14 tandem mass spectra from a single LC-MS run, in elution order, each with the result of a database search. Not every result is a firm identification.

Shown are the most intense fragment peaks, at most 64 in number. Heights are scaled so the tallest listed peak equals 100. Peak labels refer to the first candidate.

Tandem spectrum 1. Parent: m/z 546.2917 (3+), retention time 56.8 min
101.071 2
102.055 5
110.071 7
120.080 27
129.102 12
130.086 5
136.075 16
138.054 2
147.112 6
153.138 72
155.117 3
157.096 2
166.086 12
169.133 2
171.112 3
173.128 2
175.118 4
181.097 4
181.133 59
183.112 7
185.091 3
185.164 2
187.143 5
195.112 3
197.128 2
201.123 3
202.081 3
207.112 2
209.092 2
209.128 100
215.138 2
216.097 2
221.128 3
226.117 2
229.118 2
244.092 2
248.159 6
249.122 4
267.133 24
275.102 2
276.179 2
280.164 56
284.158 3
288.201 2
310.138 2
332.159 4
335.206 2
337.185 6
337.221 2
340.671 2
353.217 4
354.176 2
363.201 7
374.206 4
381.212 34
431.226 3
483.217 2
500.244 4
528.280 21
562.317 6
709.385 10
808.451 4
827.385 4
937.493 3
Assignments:
ion	m/z
y1+ +K	147.11
y2+ +T	248.16
y5+ +SNL	562.32
y6+ +F	709.39
y7+ +V	808.45
y8+ +E	937.49
b4+	500.24
b7+ +PTE	827.39
y1-H2O+	129.10
y1-NH3+	130.09
b2-NH3+	226.12
b3-H2O+	354.18
b4-NH3+	483.22
b6-H2O++	340.67
immonium Q	101.07
immonium E	102.06
immonium F	120.08
Possible peptides:
  KNEQPTEVFSNLTK isolated at M+2 (confidence 90%)
Modified residues: none
Chemical formula: C71H115N19O25
Source protein: BMA-HMG-5, isoform a (bma-hmg-5, A0A0K0JTK4)

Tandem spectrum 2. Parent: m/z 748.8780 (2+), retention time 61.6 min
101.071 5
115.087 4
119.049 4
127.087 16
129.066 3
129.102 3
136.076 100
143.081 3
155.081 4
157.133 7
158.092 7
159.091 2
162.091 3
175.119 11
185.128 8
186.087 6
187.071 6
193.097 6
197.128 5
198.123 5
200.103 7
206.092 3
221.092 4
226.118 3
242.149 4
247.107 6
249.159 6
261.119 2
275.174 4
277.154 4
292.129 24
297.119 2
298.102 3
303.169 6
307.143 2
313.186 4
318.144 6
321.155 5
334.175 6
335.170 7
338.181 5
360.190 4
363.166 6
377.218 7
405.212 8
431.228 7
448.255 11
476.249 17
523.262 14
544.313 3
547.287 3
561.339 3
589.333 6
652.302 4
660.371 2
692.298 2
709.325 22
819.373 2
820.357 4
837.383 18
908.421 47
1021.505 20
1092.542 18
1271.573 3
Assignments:
ion	m/z
y1+ +R	175.12
y2+ +Y	338.18
y4+ +GQ	523.26
y5+ +E	652.30
y6+ +G	709.33
y7+ +Q	837.38
y8+ +A	908.42
y9+ +I	1021.51
y10+ +A	1092.54
b2+ +AG	129.07
b3+ +Y	292.13
b4+ +L	405.21
b5+ +A	476.25
b6+ +I	589.33
b7+ +A	660.37
y1-NH3+	158.09
y2-NH3+	321.16
y6-NH3+	692.30
y7-H2O+	819.37
y7-NH3+	820.36
a2+	101.07
a4+	377.22
a5+	448.26
a6+	561.34
LA-CO internal	157.13
LA internal	185.13
QG internal	186.09
GE internal	187.07
GY-CO internal	193.10
AQ internal	200.10
GY internal	221.09
YL-CO internal	249.16
YL internal	277.15
IAQ internal	313.19
GYL internal	334.18
immonium Y	136.08
Possible peptides:
  AGYLAIAQGEGQYR (confidence 99%)
Modified residues: none
Chemical formula: C66H101N19O21
Source protein: Signal peptidase complex subunit 3 (bma-spcs-3, A0A0K0J036)

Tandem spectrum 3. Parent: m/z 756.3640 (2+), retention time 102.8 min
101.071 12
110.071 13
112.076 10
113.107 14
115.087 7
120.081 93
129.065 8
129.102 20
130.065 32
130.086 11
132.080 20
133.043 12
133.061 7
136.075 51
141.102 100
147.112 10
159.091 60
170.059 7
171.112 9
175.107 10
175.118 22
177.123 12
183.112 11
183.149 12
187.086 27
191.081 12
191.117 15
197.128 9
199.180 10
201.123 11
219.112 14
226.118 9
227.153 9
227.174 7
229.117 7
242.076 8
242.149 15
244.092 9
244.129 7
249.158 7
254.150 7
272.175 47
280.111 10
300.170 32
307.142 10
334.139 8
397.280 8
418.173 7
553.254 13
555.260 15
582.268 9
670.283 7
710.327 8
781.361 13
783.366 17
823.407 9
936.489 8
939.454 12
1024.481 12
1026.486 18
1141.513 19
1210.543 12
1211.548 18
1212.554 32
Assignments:
ion	m/z
y1+ +R	175.12
y4+ +C[Carbamidomethyl]FA	553.25
y6+ +LD	781.36
y9+ +SGV	1024.48
y11+ +AD	1210.54
b2+ +LW	300.17
b5-H2O+	555.26
b9-H2O+	939.45
a2+	272.18
SGV-H2O internal	226.12
SGV internal	244.13
immonium F	120.08
immonium C(cam)	133.04
immonium W	159.09
y11+ iso1	1211.55
y11+ iso2	1212.55
Possible peptides:
  LWADSGVLDC[Carbamidomethyl]FAR isolated at M+2 (confidence 65%)

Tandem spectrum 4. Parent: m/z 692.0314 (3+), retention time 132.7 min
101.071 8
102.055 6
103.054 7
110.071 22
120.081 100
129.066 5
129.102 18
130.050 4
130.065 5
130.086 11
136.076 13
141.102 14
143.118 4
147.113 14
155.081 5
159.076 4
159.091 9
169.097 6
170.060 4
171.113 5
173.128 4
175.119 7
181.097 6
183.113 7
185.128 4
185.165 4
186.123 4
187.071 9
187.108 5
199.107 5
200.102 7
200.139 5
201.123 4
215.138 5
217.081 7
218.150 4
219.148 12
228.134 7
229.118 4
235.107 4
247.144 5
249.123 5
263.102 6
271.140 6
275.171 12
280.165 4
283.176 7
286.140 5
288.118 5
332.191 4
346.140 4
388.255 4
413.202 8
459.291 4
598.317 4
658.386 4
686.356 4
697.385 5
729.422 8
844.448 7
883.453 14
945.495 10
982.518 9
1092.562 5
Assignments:
ion	m/z
y1+ +K	147.11
y2+ +A	218.15
y3+ +G	275.17
y4+ +L	388.26
y5+ +A	459.29
y7+ +AQ	658.39
y8+ +A	729.42
y9+ +D	844.45
y10+ +T	945.50
y11+ +F	1092.56
b1+ +[Carbamidomethyl]-K	186.12
b2+ +P	283.18
b5+ +TVD	598.32
b6+ +V	697.39
b8+ +GE	883.45
b9+ +V	982.52
y1-H2O+	129.10
y1-NH3+	130.09
y2-H2O+	200.14
y2-NH3+	201.12
p-NH3+++	686.36
GA internal	129.07
LG-CO internal	143.12
GE-CO internal	159.08
LG internal	171.11
PT-H2O internal	181.10
AL internal	185.13
GE internal	187.07
PT internal	199.11
AQ internal	200.10
TD internal	217.08
VF-CO internal	219.15
EV internal	229.12
VF internal	247.14
FT internal	249.12
AAQ internal	271.14
VGE internal	286.14
TDA internal	288.12
PTVD internal	413.20
immonium Q	101.07
immonium E	102.06
immonium F	120.08
Possible peptides:
  [Carbamidomethyl]-KPTVDVGEVFTDAAQALGAK (confidence 45%)
  K[Carbamidomethyl]PTVDVGEVFTDAAQALGAK (confidence 45%)
Localization is not certain.

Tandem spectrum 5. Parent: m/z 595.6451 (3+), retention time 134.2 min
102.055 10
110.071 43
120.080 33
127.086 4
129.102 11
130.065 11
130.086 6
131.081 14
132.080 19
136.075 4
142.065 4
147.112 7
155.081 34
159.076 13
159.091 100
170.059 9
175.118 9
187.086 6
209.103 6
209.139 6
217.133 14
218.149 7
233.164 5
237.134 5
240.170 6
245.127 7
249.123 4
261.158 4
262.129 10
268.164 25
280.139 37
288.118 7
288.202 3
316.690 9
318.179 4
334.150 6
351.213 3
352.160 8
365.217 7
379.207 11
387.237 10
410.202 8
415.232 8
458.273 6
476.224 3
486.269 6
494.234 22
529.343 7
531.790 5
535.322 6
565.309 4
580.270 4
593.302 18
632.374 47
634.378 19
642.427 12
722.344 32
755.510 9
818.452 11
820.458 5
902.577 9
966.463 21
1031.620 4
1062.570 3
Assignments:
ion	m/z
y1+ +K	147.11
y2+ +A	218.15
y3+ +F	365.22
y5+ +GL	535.32
y5++	268.16
y6+ +P	632.37
y6++	316.69
y7+ +W	818.45
y9+ +PF	1062.57
y9++	531.79
b3+ +AAH	280.14
b4+ +V	379.21
b5+ +D	494.23
b6+ +V	593.30
b7+ +E	722.34
b8++ +P	410.20
b9+ +F	966.46
y1-H2O+	129.10
y1-NH3+	130.09
b3-H2O+	262.13
b5-H2O+	476.22
a4+	351.21
a6+	565.31
PG-CO internal	127.09
PG internal	155.08
AH internal	209.10
HV-CO internal	209.14
PF-CO internal	217.13
LF-CO internal	233.16
HV internal	237.13
PF internal	245.13
LF internal	261.16
GLF internal	318.18
HVD internal	352.16
PGLF internal	415.23
PGLFA internal	486.27
immonium E	102.06
immonium H	110.07
immonium F	120.08
immonium W	159.09
Possible peptides:
  AAHVDVEPFWPGLFAK isolated at M+1 (confidence 99%)
Modified residues: none
Chemical formula: C87H122N20O21

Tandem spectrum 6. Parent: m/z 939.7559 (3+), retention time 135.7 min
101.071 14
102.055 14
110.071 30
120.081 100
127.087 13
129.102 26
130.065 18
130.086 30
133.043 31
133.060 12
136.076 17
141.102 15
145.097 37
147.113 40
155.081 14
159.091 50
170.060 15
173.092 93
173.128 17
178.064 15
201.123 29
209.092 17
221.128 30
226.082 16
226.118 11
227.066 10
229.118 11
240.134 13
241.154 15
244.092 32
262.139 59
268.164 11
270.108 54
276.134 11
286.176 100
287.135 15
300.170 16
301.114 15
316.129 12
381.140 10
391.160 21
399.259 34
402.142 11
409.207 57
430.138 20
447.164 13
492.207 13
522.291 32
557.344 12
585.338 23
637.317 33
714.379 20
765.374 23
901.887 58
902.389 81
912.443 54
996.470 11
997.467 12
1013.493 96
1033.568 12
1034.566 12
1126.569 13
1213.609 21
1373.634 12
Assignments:
ion	m/z
y1+ +K	147.11
y2+ +D	262.14
y3+ +F	409.21
y4+ +L	522.29
y5+ +D	637.32
y6+ +Q	765.37
y7+ +F	912.44
y8+ +T	1013.49
y9+ +I	1126.57
y10+ +S	1213.61
y11+ +C[Carbamidomethyl]	1373.63
y15++	901.89
b2+ +TA	173.09
b3+ +L	286.18
b4+ +L	399.26
b5+ +W	585.34
b6+ +E	714.38
y1-H2O+	129.10
y1-NH3+	130.09
b2-H2O+	155.08
b3-H2O+	268.16
b9-H2O+	996.47
b9-NH3+	997.47
a2+	145.10
a5+	557.34
SI-CO internal	173.13
SI internal	201.12
NE-H2O internal	226.08
DL internal	229.12
NE internal	244.09
PGD internal	270.11
FQ internal	276.13
LW internal	300.17
EGN internal	301.11
WE internal	316.13
FQD internal	391.16
PGDC[Carbamidomethyl] internal	430.14
TFQD internal	492.21
immonium Q	101.07
immonium E	102.06
immonium F	120.08
immonium C(cam)	133.04
immonium W	159.09
y15++ iso1	902.39
Possible peptides:
  TALLWEGNEPGDC[Carbamidomethyl]C[Carbamidomethyl]SITFQDLFDK isolated at M+1 (confidence 98%)
Modified residues: carbamidomethylation on C13 and carbamidomethylation on C14
Chemical formula: C123H182N30O42S2
Source protein: Acetyl-coenzyme A synthetase (Bma-acs-19, A0A1P6BVP6)

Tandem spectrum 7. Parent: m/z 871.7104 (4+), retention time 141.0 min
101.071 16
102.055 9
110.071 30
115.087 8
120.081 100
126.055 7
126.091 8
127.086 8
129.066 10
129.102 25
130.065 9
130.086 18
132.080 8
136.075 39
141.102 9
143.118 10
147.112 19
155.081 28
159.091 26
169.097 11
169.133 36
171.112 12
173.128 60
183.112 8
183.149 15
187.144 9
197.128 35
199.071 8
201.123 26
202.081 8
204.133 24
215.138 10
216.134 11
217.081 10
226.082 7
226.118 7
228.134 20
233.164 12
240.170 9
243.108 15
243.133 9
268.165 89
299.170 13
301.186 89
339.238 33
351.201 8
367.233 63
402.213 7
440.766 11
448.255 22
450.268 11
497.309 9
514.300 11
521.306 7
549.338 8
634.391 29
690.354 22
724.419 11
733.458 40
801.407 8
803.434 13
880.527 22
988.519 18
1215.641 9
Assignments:
ion	m/z
y1+ +K	147.11
y2+ +G	204.13
y3+ +P	301.19
y4+ +F	448.26
y6+ +NQ	690.35
y7+ +I	803.43
y9+ +NA	988.52
y11+ +NL	1215.64
b2+ +TV	201.12
y1-H2O+	129.10
y1-NH3+	130.09
b2-H2O+	183.11
b5-H2O+	450.27
b6-H2O+	549.34
a2+	173.13
SGG internal	202.08
GGQ internal	243.11
PVA internal	268.17
LNA internal	299.17
VPVA internal	367.23
PGIVF internal	514.30
PVAVPG internal	521.31
immonium Q	101.07
immonium E	102.06
immonium F	120.08
Possible peptides:
  TVPVAVPGIVFLSGGQSEEDATLNLNAINQFPGK isolated at M+1 (confidence 90%)
Modified residues: none
Chemical formula: C156H248N40O50
Source protein: Fructose-bisphosphate aldolase (bma-aldo-1, A0A0H5S7G0)

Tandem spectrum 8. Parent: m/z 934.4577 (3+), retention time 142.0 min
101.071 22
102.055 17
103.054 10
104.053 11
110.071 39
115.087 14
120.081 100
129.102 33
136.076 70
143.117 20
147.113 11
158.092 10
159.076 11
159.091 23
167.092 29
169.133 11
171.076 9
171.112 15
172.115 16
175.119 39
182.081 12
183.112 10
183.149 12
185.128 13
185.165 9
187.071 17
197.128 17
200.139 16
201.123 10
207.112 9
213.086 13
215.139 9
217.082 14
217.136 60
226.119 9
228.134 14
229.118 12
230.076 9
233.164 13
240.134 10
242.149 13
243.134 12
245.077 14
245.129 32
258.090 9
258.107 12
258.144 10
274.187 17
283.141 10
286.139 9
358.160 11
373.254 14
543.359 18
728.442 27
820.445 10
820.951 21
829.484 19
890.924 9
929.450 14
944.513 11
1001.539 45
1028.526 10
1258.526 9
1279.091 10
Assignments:
ion	m/z
y1+ +R	175.12
y2+ +V	274.19
y3+ +V	373.25
y5+ +GL	543.36
y7+ +GQ	728.44
y8+ +T	829.48
y9+ +D	944.51
y10+ +G	1001.54
y1-NH3+	158.09
a2+	233.16
GEA internal	258.11
VGE internal	286.14
LDE internal	358.16
immonium Q	101.07
immonium E	102.06
immonium F	120.08
immonium Y	136.08
Possible peptides:
  LFYDDNFGVGEALDELGDTGQGLVVR isolated at M+2 (confidence 85%)
Modified residues: none
Chemical formula: C124H187N31O43
Source protein: Alpha-mannosidase (bma-aman-1, A0A0I9N571)

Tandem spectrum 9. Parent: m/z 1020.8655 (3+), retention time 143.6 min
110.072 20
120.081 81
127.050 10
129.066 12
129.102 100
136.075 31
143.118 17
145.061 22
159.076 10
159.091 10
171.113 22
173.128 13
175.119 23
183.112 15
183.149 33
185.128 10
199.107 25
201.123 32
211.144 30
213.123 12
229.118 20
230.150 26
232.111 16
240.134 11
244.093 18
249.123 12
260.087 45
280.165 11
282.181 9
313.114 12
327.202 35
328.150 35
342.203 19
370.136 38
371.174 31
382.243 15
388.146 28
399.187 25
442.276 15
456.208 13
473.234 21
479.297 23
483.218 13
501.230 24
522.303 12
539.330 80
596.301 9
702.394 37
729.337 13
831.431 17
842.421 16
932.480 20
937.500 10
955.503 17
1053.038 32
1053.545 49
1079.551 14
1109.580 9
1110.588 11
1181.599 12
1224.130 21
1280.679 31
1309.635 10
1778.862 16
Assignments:
ion	m/z
y1+ +R	175.12
y4+ +PLG	442.28
y5+ +P	539.33
y6+ +Y	702.39
y7+ +E	831.43
y8+ +T	932.48
y9+ +F	1079.55
y11+ +ET	1309.64
y15+	1778.86
y18++ +PTK	1053.04
y19++ +I	1109.58
b2+ +SG	145.06
b3+ +D	260.09
b5+ +AG	388.15
b6+ +I	501.23
b8+ +ID	729.34
b9+ +L	842.42
b10+ +I	955.50
y5-NH3+	522.30
b2-H2O+	127.05
b4-H2O+	313.11
b5-H2O+	370.14
b6-H2O+	483.22
b7-H2O+	596.30
b10-H2O+	937.50
a6+	473.23
AG internal	129.07
GI-CO internal	143.12
GI internal	171.11
IP-CO internal	183.15
PT internal	199.11
ID-CO internal	201.12
IP internal	211.14
ID internal	229.12
TK internal	230.15
GDA internal	244.09
TF internal	249.12
PTK internal	327.20
IID internal	342.20
PLC[Carbamidomethyl] internal	371.17
immonium F	120.08
immonium Y	136.08
y18++ iso1	1053.55
Possible peptides:
  SGDAGIIDLIPTKPLC[Carbamidomethyl]VETFTEYPPLGR isolated at M+1 (confidence 99%)
Modified residues: carbamidomethylation on C16
Chemical formula: C138H219N33O43S

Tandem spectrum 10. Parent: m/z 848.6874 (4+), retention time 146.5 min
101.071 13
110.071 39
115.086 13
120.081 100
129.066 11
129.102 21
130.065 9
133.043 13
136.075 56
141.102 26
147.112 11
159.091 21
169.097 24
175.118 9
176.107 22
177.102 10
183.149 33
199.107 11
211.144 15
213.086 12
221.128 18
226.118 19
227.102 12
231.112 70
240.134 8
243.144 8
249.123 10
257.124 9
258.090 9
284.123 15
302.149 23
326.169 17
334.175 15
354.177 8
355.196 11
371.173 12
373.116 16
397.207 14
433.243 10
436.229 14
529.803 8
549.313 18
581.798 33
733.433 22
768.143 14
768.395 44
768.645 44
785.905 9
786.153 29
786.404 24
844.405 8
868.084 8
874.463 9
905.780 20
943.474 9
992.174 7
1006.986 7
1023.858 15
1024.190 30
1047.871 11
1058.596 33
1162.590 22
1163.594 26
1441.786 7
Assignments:
ion	m/z
y1+ +R	175.12
y4+ +FGG	436.23
y5+ +I	549.31
y7+ +AI	733.43
y10+ +PID	1058.60
y10++	529.80
y28+++	1023.86
y28++++	768.14
y29++++ +A	785.91
b2+ +FT	249.12
b2-H2O+	231.11
b3-H2O+	302.15
a2+	221.13
PAG internal	226.12
APA internal	240.13
AGQ internal	257.12
PEG internal	284.12
PID internal	326.17
PAGQ internal	354.18
EKP internal	355.20
C[Carbamidomethyl]PI internal	371.17
PIDA internal	397.21
immonium Q	101.07
immonium H	110.07
immonium F	120.08
immonium C(cam)	133.04
immonium W	159.09
y28++++ iso1	768.40
y28++++ iso2	768.65
y29++++ iso1	786.15
y29++++ iso2	786.40
y28+++ iso1	1024.19
Possible peptides:
  FTAPAGQC[Carbamidomethyl]PIIHPDWEKPEGVPIDAIIFGGR isolated at M+3 (confidence 60%)

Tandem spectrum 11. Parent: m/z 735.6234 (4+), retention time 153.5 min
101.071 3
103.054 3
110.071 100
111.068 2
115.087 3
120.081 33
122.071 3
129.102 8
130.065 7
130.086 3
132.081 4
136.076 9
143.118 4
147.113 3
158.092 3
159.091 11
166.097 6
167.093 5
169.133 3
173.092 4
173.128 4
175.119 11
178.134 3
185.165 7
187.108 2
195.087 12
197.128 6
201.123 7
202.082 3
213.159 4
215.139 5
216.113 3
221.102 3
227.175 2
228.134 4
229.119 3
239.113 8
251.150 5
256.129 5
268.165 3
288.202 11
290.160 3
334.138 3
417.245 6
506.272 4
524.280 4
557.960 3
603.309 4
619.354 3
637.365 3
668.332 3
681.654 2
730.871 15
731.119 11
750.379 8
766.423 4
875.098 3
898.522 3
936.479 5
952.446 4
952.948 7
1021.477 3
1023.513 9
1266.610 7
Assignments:
ion	m/z
y1+ +R	175.12
y2+ +I	288.20
y3+ +E	417.25
y5+ +AD	603.31
y6+ +F	750.38
y8+ +SV	936.48
y9+ +S	1023.51
y11+ +GW	1266.61
y18++	952.45
b2+ +HT	239.11
b5+ +ATI	524.28
b6+ +I	637.37
b16+++	557.96
y1-NH3+	158.09
b2-H2O+	221.10
b5-H2O+	506.27
b6-H2O+	619.35
b7-H2O+	766.42
p-NH3++++	730.87
HG-CO internal	167.09
TA internal	173.09
SV internal	187.11
HG internal	195.09
TI-H2O internal	197.13
TI internal	215.14
II internal	227.18
GLG internal	228.13
LH internal	251.15
FAD internal	334.14
immonium H	110.07
immonium F	120.08
immonium W	159.09
p-NH3++++ iso1	731.12
y18++ iso1	952.95
Possible peptides:
  HTATIIFLHGLGDTGHGWSSVFADEIR isolated at M+2 (confidence 90%)
Modified residues: none
Chemical formula: C133H197N37O39
Source protein: palmitoyl-protein hydrolase (Bma-ath-1, A0A1I9GCZ8)

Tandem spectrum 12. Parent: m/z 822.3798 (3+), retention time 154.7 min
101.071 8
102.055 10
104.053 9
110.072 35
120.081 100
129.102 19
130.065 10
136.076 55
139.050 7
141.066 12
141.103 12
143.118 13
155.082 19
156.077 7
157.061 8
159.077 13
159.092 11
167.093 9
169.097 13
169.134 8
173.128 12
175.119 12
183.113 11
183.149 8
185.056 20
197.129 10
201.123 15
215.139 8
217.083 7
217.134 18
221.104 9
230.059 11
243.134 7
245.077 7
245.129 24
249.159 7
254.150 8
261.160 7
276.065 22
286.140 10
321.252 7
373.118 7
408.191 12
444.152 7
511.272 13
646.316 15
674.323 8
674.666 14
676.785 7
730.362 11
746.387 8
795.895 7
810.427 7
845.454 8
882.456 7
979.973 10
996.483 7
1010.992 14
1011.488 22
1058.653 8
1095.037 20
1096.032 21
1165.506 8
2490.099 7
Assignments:
ion	m/z
y1+ +R	175.12
y4+ +AQH	511.27
y7+ +ALD	810.43
y9+ +DA	996.48
y17++	1010.99
y19++ +PA	1095.04
y19+++	730.36
b2+ +C[Carbamidomethyl]D	276.07
b3+ +P	373.12
b4+ +A	444.15
PFY internal	408.19
immonium Q	101.07
immonium E	102.06
immonium H	110.07
immonium F	120.08
immonium Y	136.08
y17++ iso1	1011.49
Possible peptides:
  C[Carbamidomethyl]DPAPFYLFDEIDAALDAQHR isolated at M+1 (confidence 90%)
Modified residues: carbamidomethylation on C1
Chemical formula: C110H158N28O35S
Source protein: Structural maintenance of chromosomes protein (Bma-smc-3, A0A1I9G278)

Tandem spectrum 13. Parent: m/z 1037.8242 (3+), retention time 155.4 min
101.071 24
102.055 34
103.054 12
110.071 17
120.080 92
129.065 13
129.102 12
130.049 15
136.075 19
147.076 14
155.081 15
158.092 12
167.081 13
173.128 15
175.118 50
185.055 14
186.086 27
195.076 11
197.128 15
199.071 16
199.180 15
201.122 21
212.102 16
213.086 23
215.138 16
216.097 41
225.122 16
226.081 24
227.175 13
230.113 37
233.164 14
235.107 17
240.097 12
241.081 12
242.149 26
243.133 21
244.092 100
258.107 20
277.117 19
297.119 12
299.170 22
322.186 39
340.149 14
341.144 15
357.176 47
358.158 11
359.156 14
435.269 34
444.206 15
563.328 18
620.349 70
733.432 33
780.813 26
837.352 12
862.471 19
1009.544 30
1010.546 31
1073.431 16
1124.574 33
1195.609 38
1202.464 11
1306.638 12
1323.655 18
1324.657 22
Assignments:
ion	m/z
y1+ +R	175.12
y2+ +F	322.19
y3+ +L	435.27
y4+ +Q	563.33
y5+ +G	620.35
y6+ +I	733.43
y7+ +E	862.47
y8+ +F	1009.54
y9+ +D	1124.57
y10+ +A	1195.61
y11+ +Q	1323.66
b2+ +NE	244.09
b3+ +I	357.18
b4+ +S	444.21
b10+	1073.43
b11+ +E	1202.46
y1-NH3+	158.09
y11-NH3+	1306.64
b2-H2O+	226.08
b3-NH3+	340.15
a2+	216.10
IS-CO internal	173.13
GQ internal	186.09
LL-CO internal	199.18
IS internal	201.12
TQ-H2O internal	212.10
EI-CO internal	215.14
EI-H2O internal	225.12
LL internal	227.18
TQ internal	230.11
QE-H2O internal	240.10
LQ internal	242.15
EI internal	243.13
QE internal	258.11
FE internal	277.12
IGQ internal	299.17
ETQ-H2O internal	341.14
DIE internal	358.16
ETQ internal	359.16
immonium Q	101.07
immonium E	102.06
immonium F	120.08
y8+ iso1	1010.55
y11+ iso1	1324.66
Possible peptides:
  NEISGNDDDIETQELLQADFEIGQLFR isolated at M+2 (confidence 95%)
Modified residues: none
Chemical formula: C133H205N35O51
Source protein: BMA-NAP-1 (Bma-nap-1, A0A0K0J8P5)

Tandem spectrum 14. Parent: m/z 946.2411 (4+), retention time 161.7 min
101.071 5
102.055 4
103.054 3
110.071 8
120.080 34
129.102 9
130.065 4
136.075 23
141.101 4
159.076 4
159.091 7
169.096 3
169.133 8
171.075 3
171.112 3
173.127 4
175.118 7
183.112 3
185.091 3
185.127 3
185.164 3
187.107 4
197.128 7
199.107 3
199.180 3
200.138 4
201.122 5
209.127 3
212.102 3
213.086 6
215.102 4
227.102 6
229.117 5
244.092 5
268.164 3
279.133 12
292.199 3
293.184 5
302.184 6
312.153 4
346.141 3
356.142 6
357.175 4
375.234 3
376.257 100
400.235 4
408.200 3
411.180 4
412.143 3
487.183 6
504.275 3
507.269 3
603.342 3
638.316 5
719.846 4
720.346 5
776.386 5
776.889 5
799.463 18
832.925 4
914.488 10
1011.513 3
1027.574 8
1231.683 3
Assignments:
ion	m/z
y1+ +R	175.12
y3+ +SI	375.23
y4+ +E	504.28
y5+ +V	603.34
y7+ +PV	799.46
y7++	400.24
y8+ +D	914.49
y9+ +I	1027.57
b3+ +LC[Carbamidomethyl]H	411.18
b7++	408.20
b9++ +VV	507.27
b11++ +FD	638.32
b12++ +Y	719.85
b13++ +I	776.39
b14++ +L	832.93
PAV internal	268.16
DPV internal	312.15
LDQ internal	357.18
immonium Q	101.07
immonium E	102.06
immonium H	110.07
immonium F	120.08
immonium Y	136.08
b12++ iso1	720.35
b13++ iso1	776.89
Possible peptides:
  LC[Carbamidomethyl]HVHPAVVFDYILDQIQTFENLIDPVVESIR isolated at M+2 (confidence 35%)
  LC[Carbamidomethyl]HVHPAVVFDYILDQIQTFEN[Deamidated]LIDPVVESIR isolated at M+1 (confidence 25%)
  LC[Carbamidomethyl]HVHPAVVFDYILDQ[Deamidated]IQTFENLIDPVVESIR isolated at M+1 (confidence 25%)
  LC[Carbamidomethyl]HVHPAVVFDYILDQIQ[Deamidated]TFENLIDPVVESIR isolated at M+1 (confidence 5%)
The 1 Da shift has two readings: isotope or deamidation.
Source protein: THO complex subunit 2 (Bma-thoc-2, A0A4E9F0V7)

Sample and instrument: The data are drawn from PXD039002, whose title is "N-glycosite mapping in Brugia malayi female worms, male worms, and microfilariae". The sample under study is from Brugia malayi. Worm lysis in SDS/DTT, FASP trypsin digestion, optional Fbs1-GYR N-glycopeptide enrichment, PNGase F deglycosylation in 18O water; nanoLC C18 (Aurora 25 cm) 180 min gradient, Q Exactive, top-10 stepped-energy HCD, technical triplicates. Digestion was done with trypsin. Measured on Q Exactive (HCD).